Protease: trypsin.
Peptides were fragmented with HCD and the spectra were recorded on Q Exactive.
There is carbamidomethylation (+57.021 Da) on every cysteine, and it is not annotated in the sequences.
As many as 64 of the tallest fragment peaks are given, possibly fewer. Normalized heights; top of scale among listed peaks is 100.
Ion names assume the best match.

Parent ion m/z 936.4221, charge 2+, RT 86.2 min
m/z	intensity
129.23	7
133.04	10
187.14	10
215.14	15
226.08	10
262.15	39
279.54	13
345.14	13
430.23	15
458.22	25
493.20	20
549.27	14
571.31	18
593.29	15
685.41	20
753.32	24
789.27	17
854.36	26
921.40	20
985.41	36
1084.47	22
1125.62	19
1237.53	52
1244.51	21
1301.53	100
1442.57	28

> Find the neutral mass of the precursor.
Multiplying (m/z − 1.00728) by 2 gives a neutral mass of 1870.830 Da.

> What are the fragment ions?
262.15	y2
549.27	y5
753.32	y7
854.36	y8
985.41	y9
493.20	y9²⁺
1084.47	y10
1244.51	y11
1301.53	y12
215.14	b2
458.22	b4
571.31	b5
921.40	y9-CH4SO
1237.53	y12-CH4SO
187.14	a2
430.23	a4
133.04	C(cam) immonium

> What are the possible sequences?
ITENIGCVMTGM[Oxidation]TADSR
Estimated probability: 99%